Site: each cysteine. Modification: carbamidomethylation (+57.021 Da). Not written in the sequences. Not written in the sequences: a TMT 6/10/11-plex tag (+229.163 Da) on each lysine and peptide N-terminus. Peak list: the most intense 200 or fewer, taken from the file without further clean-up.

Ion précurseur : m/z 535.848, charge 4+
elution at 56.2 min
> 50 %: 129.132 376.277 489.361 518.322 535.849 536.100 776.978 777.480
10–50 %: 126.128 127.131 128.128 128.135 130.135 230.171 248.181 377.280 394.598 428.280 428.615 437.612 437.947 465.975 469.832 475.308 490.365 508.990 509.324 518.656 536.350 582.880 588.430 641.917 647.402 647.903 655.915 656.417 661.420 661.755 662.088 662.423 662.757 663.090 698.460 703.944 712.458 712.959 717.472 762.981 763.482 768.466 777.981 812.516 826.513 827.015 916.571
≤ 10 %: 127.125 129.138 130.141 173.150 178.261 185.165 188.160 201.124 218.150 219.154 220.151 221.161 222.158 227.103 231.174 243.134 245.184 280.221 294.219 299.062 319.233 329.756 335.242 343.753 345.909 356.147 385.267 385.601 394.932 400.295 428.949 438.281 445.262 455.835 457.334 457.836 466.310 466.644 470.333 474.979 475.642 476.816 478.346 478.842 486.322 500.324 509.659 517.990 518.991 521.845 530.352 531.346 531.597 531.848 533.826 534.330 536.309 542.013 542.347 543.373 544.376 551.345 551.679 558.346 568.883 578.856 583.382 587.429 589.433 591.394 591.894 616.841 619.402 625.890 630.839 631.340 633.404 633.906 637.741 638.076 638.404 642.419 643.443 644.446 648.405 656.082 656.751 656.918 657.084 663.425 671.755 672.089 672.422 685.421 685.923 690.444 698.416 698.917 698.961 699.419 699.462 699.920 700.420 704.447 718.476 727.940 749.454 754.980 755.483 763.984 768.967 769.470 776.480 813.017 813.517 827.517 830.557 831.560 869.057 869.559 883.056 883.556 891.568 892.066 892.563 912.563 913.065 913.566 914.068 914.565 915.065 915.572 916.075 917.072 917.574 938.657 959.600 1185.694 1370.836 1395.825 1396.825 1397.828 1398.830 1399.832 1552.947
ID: KVLRPEELEVLK - 99%
Modified residues: only the fixed ones
Interpreted peaks: 376.277: y1+, 489.361: y2+, 245.184: y2++, 588.430: y3+, 717.472: y4+, 830.557: y5+, 959.600: y6+, 1185.694: y8+, 727.940: y10++, 587.429: b1+, 294.219: b1++, 343.753: b2++, 400.295: b3++, 478.346: b4++, 319.233: b4+++, 591.394: b6++, 394.598: b6+++, 655.915: b7++, 437.612: b7+++, 712.458: b8++, 475.308: b8+++, 1552.947: b9+, 776.978: b9++, 518.322: b9+++, 826.513: b10++, 551.345: b10+++, 883.056: b11++, 699.462: y4-H2O+, 335.242: b2-NH3++, 938.657: b4-NH3+, 469.832: b4-NH3++, 582.880: b6-NH3++, 647.402: b7-NH3++, 703.944: b8-NH3++, 768.466: b9-NH3++, 531.346: precursor-H2O++++, 531.597: precursor-NH3++++, 535.849: precursor++++, 227.103: internal PE, 243.134: internal EL, 356.147: internal PEE, 230.171: intact tag, 126.128: reporter ion, 127.125: reporter ion, 127.131: reporter ion, 128.128: reporter ion, 128.135: reporter ion, 129.132: reporter ion, 129.138: reporter ion, 130.135: reporter ion, 130.141: reporter ion, 231.174: intact tag iso1, 377.280: y1+ iso1, 394.932: b6+++ iso1, 437.947: b7+++ iso1, 438.281: b7+++ iso2, 470.333: b4-NH3++ iso1, 475.642: b8+++ iso1, 490.365: y2+ iso1, 518.656: b9+++ iso1, 518.991: b9+++ iso2, 531.848: precursor-NH3++++ iso1, 536.100: precursor++++ iso1, 536.350: precursor++++ iso2, 551.679: b10+++ iso1, 583.382: b6-NH3++ iso1, 589.433: y3+ iso1, 591.894: b6++ iso1, 647.903: b7-NH3++ iso1, 648.405: b7-NH3++ iso2, 656.417: b7++ iso1, 656.918: b7++ iso2, 704.447: b8-NH3++ iso1, 712.959: b8++ iso1, 718.476: y4+ iso1, 768.967: b9-NH3++ iso1, 769.470: b9-NH3++ iso2, 777.480: b9++ iso1, 777.981: b9++ iso2, 827.015: b10++ iso1, 827.517: b10++ iso2, 831.560: y5+ iso1, 883.556: b11++ iso1

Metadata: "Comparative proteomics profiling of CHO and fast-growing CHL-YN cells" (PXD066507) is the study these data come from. The sample was prepared from Cricetulus griseus. Experimental condition: tmt channels: CHO-K1-IgG cells, CHL-YN-IgG cells, lung tissue (triplicates); fraction: 24. Proteins were digested with trypsin. The mass spectrometer used was Orbitrap Fusion Lumos, with HCD as the fragmentation method.